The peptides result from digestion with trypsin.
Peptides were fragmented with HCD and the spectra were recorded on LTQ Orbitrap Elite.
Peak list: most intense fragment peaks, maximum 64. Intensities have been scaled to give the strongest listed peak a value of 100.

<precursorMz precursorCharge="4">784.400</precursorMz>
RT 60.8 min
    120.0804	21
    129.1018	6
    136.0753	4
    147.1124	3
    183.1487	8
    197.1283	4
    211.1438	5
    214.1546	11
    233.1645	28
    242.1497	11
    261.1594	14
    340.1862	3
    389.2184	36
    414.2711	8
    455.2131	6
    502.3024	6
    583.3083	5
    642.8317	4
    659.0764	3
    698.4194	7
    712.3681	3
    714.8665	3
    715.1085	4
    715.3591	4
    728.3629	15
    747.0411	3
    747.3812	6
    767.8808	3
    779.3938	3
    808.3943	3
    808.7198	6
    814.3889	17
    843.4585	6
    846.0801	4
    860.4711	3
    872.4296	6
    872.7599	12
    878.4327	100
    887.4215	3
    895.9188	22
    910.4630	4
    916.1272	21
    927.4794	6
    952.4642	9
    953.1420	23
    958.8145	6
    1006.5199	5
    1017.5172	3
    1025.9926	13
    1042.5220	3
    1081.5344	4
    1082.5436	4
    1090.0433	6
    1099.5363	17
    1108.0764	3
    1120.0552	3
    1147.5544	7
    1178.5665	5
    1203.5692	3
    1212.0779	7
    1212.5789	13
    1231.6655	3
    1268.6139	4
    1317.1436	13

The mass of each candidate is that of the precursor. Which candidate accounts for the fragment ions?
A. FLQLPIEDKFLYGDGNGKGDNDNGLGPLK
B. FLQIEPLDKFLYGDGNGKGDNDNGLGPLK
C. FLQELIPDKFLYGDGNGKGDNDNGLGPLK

A (FLQLPIEDKFLYGDGNGKGDNDNGLGPLK). Match counts for b and y ions: 25 for A, 22 for B and 19 for C.

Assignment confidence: 99%
Identified fragments: y(25)+++ 878.4327, b(3) 389.2184, a(2) 233.1645, y(18)++ 895.9188, imm. F 120.0804, y(26)+++ 916.1272, y(11) 1099.5363, y(17)++ 814.3889, y(15)++ 728.3629, b(2) 261.1594, y(20)++ 1025.9926, y(23)++ iso1 1212.5789, y(25)++ 1317.1436, int(LQ) 242.1497, int(LQ-CO) 214.1546, y(19)++ 952.4642, int(LP-CO) 183.1487, y(4) 414.2711, y(22)++ 1147.5544, y(7) 698.4194, y(23)++ 1212.0779, y(1)-H2O 129.1018, int(PIED) 455.2131, y(21)++ 1090.0433, y(27)+++ 958.8145, b(4) 502.3024, int(PIEDK) 583.3083, int(LP) 211.1438, y(13)++ 642.8317, imm. Y 136.0753, y(24)+++ 846.0801, y(9)-NH3 910.4630, y(11)-H2O iso1 1082.5436, y(24)++ 1268.6139, y(11)-H2O 1081.5344, y(10) 1042.5220, y(23)-NH3++ 1203.5692, y(1) 147.1124, b(10) 1231.6655, int(PIE) 340.1862, y(23)+++ 808.3943